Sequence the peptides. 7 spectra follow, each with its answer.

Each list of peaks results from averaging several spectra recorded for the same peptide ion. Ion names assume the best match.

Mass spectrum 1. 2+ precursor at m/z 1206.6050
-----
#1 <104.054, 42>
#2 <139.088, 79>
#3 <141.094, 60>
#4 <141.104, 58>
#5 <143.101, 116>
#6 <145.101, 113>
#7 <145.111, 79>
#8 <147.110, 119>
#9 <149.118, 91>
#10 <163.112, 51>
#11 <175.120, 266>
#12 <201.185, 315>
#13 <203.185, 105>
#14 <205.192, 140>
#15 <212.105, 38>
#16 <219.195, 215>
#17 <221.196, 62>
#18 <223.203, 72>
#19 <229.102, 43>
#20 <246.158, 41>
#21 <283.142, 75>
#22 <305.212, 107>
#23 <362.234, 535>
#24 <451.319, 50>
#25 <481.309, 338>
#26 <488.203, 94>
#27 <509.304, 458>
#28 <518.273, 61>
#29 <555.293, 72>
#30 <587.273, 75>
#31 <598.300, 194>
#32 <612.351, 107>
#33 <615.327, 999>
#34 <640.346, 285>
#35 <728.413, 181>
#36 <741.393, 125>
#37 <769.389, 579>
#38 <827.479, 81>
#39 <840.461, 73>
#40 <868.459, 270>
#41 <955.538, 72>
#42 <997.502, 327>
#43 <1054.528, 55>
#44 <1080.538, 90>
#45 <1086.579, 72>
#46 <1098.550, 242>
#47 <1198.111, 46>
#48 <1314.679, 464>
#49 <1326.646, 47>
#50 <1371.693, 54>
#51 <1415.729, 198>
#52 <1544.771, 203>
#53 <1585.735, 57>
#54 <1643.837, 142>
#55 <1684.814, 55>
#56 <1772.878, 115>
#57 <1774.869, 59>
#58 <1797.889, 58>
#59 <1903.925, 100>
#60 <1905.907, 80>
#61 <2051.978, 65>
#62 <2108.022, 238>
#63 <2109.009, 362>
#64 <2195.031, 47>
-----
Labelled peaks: y1 +R (175.120), y2 +A (246.158), y6 (518.273), y7 +P (615.327), y8 +I (728.413), y9 +V (827.479), y10 +Q (955.538), y11 +M (1086.579), y13 +PM (1314.679), y14 +T (1415.729), y15 +E (1544.771), y16 +V (1643.837), y17 +E (1772.878), y18 +M (1903.925), b1 +[+304.2054]-G (362.234), b2 +F (509.304), b3 +M (640.346), b4 +E (769.389), b5 +V (868.459), b6 +E (997.502), b7 +T (1098.550), b9 +PM (1326.646), b11 +MQ (1585.735), b12 +V (1684.814), b13 +I (1797.889), y7-NH3 (598.300), b7-H2O (1080.538), a2 (481.309), a3 (612.351), a4 (741.393), a5 (840.461), precursor-NH3(2+) (1198.111), internal PGG (212.105), internal PM (229.102), internal PGGA (283.142), internal PMMQ (488.203), internal PMMQV (587.273), immonium M (104.054), tag ion (305.212)
Best candidate: [+304.2054]-GFMEVETPMMQVIPGGASAR
Reliability: 0.99
Other possibilities: none found
Elemental formula: C97[13C]7H170N27[15N]O31S3 | Intensity explained: 73%

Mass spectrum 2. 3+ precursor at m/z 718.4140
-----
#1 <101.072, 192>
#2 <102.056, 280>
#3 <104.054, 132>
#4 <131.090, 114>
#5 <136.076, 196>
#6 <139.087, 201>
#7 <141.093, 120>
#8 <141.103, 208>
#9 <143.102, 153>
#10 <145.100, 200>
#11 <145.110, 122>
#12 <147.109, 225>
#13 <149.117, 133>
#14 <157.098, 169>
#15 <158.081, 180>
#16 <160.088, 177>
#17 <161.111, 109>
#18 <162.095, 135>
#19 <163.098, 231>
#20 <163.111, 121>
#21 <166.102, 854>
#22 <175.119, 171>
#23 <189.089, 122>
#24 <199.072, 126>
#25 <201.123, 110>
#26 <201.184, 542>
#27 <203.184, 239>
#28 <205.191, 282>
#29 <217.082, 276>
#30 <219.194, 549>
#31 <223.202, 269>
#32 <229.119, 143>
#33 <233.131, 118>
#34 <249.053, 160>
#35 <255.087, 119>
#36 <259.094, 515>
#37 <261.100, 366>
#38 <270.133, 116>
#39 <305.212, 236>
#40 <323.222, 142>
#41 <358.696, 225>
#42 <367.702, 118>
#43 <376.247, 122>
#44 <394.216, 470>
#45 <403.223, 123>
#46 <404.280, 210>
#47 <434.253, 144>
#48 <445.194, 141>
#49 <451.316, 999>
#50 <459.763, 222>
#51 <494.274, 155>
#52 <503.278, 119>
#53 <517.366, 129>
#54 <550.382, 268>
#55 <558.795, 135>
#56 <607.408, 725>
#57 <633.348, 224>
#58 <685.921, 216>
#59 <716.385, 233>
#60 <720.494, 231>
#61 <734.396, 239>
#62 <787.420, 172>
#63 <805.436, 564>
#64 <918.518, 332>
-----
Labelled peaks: y1 +K[+304.2054] (451.316), y2 +V (550.382), y3 +G (607.408), y4 +L (720.494), b1 +[+304.2054]-A (376.247), b4 +DAA (633.348), b5 +T (734.396), b6 +A (805.436), b7 +I (918.518), b5-H2O (716.385), b6-H2O (787.420), internal SELN[+0.9840] (445.194), immonium E (102.056), tag ion (305.212)
Best candidate: [+304.2054]-ADAATAISELN[+0.9840]ALGVK[+304.2054]
Reliability: 0.99
Other possibilities: none found
Elemental formula: C80[13C]14H161N23[15N]2O31 | Intensity explained: 31%

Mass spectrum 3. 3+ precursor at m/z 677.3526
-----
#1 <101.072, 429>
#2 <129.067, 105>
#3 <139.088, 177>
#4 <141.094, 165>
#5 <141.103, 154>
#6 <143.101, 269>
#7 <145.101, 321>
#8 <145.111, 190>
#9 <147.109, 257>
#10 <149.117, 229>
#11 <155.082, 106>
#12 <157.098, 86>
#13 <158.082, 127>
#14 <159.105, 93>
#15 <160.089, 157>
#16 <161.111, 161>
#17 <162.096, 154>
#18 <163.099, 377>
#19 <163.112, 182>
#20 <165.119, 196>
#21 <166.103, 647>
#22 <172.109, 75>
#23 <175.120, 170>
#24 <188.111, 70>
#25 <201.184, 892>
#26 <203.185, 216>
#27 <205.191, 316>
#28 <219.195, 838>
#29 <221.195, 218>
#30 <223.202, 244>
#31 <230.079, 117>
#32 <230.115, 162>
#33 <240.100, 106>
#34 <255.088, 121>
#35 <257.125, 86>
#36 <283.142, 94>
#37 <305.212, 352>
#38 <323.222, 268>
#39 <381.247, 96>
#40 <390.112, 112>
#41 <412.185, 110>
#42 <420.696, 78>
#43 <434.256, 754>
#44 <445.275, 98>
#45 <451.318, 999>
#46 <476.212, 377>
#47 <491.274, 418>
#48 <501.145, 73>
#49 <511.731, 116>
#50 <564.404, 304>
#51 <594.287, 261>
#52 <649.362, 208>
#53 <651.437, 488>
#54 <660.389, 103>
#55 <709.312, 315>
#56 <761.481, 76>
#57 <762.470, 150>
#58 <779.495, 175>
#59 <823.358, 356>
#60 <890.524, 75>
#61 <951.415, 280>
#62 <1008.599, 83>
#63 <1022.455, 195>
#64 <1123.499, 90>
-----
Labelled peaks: y1 +K[+304.2054] (451.318), y2 +L (564.404), y3 +S (651.437), y4 +Q (779.495), y6 +TQ (1008.599), b1 +[+304.2054]-E (434.256), b2 +C[+57.0215] (594.287), b3 +N[+0.9840] (709.312), b4 +N (823.358), b5 +Q (951.415), b6 +A (1022.455), b7 +T (1123.499), y4-H2O (761.481), y4-NH3 (762.470), y4-H2O(2+) (381.247), y5-NH3 (890.524), y5-H2O(2+) (445.275), internal C[+57.0215]N[+0.9840]N (390.112), immonium Q (101.072), tag ion (305.212)
Best candidate: [+304.2054]-EC[+57.0215]N[+0.9840]NQATQQSLK[+304.2054]
Reliability: 0.90
Other possibilities: [+304.2054]-EC[+57.0215]NN[+0.9840]QATQQSLK[+304.2054] - 0.05
Too few site-determining ions to place the modification firmly.
Elemental formula: C69[13C]14H140N24[15N]2O30S | Intensity explained: 37%

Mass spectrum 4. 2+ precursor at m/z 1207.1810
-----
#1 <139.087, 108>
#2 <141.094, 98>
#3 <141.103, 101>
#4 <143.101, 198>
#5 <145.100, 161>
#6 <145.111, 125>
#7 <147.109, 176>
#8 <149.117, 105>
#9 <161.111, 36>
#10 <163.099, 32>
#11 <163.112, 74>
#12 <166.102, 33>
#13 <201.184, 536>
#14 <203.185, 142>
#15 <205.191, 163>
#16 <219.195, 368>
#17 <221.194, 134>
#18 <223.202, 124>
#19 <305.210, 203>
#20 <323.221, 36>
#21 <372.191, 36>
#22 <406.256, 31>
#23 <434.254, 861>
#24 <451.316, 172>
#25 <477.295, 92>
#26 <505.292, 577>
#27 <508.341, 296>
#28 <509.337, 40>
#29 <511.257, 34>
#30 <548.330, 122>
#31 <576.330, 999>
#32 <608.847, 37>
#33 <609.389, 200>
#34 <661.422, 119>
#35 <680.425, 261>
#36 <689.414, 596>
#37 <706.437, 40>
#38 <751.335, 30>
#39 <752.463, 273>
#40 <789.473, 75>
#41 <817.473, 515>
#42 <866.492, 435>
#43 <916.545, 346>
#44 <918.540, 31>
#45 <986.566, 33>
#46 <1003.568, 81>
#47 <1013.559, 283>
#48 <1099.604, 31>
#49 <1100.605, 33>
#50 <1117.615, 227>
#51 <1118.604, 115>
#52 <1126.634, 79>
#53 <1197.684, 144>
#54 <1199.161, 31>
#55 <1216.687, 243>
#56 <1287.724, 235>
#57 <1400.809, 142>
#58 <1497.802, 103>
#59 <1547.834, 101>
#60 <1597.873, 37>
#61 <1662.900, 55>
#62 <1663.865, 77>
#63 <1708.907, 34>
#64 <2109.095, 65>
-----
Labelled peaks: y1 +K[+304.2054] (451.316), y2 +G (508.341), y3 +T (609.389), y4 +A (680.425), y6 +N[+0.9840]A (866.492), y7 +F (1013.559), y8 +I (1126.634), y9 +A (1197.684), b1 +[+304.2054]-E (434.254), b2 +A (505.292), b3 +A (576.330), b4 +I (689.414), b5 +Q (817.473), b6 +V (916.545), b7 +S (1003.568), b8 +N (1117.615), b9 +V (1216.687), b10 +A (1287.724), b11 +I (1400.809), b13 +FN[+0.9840] (1662.900), b8-H2O (1099.604), a1 (406.256), a2 (477.295), a3 (548.330), a4 (661.422), a5 (789.473), internal SNVA (372.191), tag ion (305.210), y2+i (509.337), b8-H2O+i (1100.605), b8+i (1118.604)
Best candidate: [+304.2054]-EAAIQVSNVAIFN[+0.9840]AATGK[+304.2054]
Reliability: 0.99
Other possibilities: none found
Elemental formula: C93[13C]14H177N27[15N]2O33 | Intensity explained: 68%

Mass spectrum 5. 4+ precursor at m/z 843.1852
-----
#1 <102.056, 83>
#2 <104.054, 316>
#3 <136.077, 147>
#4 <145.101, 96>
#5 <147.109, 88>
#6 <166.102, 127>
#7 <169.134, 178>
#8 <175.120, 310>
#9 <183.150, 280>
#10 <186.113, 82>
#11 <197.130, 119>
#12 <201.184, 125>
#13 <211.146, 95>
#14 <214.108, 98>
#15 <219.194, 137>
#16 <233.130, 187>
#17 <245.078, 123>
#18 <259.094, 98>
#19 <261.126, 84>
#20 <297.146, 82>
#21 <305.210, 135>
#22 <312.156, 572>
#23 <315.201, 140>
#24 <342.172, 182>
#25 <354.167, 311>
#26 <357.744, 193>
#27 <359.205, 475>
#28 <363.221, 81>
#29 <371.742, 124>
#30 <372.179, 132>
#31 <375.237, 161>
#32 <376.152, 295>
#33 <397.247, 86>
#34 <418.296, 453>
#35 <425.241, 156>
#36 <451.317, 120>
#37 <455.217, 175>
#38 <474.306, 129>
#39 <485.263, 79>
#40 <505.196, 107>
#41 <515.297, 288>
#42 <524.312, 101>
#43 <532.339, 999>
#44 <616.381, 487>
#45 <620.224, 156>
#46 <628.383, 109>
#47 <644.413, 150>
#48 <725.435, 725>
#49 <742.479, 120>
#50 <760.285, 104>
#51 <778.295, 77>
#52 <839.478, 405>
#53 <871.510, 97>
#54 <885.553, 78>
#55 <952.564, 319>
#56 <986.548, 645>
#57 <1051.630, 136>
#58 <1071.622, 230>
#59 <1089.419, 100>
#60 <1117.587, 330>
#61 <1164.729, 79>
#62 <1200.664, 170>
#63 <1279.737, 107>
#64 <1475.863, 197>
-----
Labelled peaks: y1 +R (175.120), y3 +PS (359.205), y5 +GV (515.297), y6 +L (628.383), y7 +P (725.435), y7(2+) (363.221), y8 +N (839.478), y9 +L (952.564), y10 +V (1051.630), y11 +I (1164.729), y12 +D (1279.737), y14 +PV (1475.863), b1 +[+304.2054]-I (418.296), b2 +N (532.339), b4 +PI (742.479), b5 +E (871.510), b6 +D (986.548), b7 +M (1117.587), internal PV-CO (169.134), internal PI-CO (183.150), internal PV (197.130), internal PI (211.146), internal PY-CO (233.130), internal ED (245.078), internal PY (261.126), internal PVD (312.156), internal PYD (376.152), internal PVDI (425.241), internal PIED (455.217), internal PYDE (505.196), internal PVDIV (524.312), internal PYDEN[+0.9840] (620.224), immonium E (102.056), immonium M (104.054), immonium Y (136.077), tag ion (305.210)
Best candidate: [+304.2054]-INPIEDMPYDEN[+0.9840]GTPVDIVLNPLGVPSR
Reliability: 0.99
Other possibilities: none found
Elemental formula: C142[13C]7H237N36[15N]O49S | Intensity explained: 70%

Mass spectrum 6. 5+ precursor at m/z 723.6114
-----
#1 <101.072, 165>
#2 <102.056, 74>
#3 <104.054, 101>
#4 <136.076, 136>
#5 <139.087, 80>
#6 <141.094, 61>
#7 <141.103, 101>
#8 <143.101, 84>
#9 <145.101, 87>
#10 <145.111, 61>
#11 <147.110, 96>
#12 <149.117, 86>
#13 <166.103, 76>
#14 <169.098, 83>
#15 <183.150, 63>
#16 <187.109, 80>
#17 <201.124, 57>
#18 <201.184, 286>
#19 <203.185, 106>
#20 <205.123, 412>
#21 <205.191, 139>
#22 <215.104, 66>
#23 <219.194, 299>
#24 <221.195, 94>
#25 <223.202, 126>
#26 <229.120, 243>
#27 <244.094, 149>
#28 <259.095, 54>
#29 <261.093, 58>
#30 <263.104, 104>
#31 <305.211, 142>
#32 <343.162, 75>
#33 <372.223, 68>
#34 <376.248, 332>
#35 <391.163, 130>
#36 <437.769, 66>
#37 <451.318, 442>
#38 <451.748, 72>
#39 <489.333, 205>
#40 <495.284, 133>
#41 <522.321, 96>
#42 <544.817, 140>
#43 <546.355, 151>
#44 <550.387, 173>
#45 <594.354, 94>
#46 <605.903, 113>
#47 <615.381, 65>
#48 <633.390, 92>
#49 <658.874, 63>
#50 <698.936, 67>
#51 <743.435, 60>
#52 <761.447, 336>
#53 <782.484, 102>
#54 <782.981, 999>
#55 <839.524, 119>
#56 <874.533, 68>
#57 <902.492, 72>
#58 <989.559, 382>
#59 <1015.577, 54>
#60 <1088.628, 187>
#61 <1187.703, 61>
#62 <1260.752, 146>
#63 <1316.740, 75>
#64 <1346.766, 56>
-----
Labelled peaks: y1 +K[+304.2054] (451.318), y2 +V (550.387), y5(2+) +K[+304.2054]DI (605.903), y7(2+) +AD (698.936), y9(2+) +PA (782.981), y9(3+) (522.321), y10(2+) +I (839.524), b1 +[+304.2054]-A (376.248), b2 +L (489.333), b3 +G (546.355), b4 +S (633.390), b5 +Q (761.447), b6 +I (874.533), b7 +D (989.559), b8 +V (1088.628), b9 +V (1187.703), b10 +E (1316.740), b4-H2O (615.381), b5-H2O (743.435), internal PA-CO (141.103), internal PA (169.098), internal DV-CO (187.109), internal ID-CO (201.124), internal DV (215.104), internal ID (229.120), internal DQ (244.094), internal EM (261.093), internal FD (263.104), internal DQV (343.162), internal FDQ (391.163), internal PAADK[+304.2054]D (902.492), immonium Q (101.072), immonium E (102.056), immonium M (104.054), tag ion (305.211)
Best candidate: [+304.2054]-ALGSQIDVVEMFDQVIPAADK[+304.2054]DIVK[+304.2054]
Reliability: 0.99
Other possibilities: none found
Elemental formula: C141[13C]21H269N38[15N]3O48S | Intensity explained: 63%

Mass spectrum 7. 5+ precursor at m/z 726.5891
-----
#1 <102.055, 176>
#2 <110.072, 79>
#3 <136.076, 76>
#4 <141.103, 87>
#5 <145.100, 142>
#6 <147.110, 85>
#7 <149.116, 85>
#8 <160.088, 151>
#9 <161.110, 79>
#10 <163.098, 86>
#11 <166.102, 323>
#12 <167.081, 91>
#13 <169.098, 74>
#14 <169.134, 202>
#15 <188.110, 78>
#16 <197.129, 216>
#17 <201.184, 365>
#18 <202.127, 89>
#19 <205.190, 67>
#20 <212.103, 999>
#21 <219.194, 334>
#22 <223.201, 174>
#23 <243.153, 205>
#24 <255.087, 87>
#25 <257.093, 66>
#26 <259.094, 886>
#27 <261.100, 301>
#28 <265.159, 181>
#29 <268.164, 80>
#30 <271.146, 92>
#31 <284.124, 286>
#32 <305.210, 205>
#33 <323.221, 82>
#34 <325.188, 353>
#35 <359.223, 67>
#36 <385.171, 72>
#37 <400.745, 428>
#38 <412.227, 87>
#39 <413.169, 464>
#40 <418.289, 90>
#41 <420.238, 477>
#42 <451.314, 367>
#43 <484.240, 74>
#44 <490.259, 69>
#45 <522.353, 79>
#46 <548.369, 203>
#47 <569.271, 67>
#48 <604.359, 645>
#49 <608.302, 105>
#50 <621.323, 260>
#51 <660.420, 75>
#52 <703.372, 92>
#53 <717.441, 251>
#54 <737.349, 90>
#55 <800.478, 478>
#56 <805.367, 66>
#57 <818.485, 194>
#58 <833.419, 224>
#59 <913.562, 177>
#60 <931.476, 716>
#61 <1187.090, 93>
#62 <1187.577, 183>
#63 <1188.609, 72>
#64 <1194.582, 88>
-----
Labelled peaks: y4 (490.259), y6 +NV (703.372), y12(2+) (833.419), y14(2+) +PV (931.476), y14(3+) (621.323), y19(2+) (1187.090), b1 +[+304.2054]-D (420.238), b3 +IA (604.359), b4 +L (717.441), b5 +T (818.485), b5-H2O (800.478), b6-H2O (913.562), internal PAD (284.124), internal PADE (413.169), immonium E (102.055), tag ion (305.210), y19(2+)+i (1187.577)
Best candidate: [+304.2054]-DIALTIPN[+0.9840]LPADEVPVGK[+304.2054]DENDNVEVSR
Reliability: 0.90
Other possibilities: none found
Elemental formula: C143[13C]14H258N40[15N]2O55 | Intensity explained: 38%

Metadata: Sample source (organism): Escherichia coli. The peptide ions were fragmented by HCD.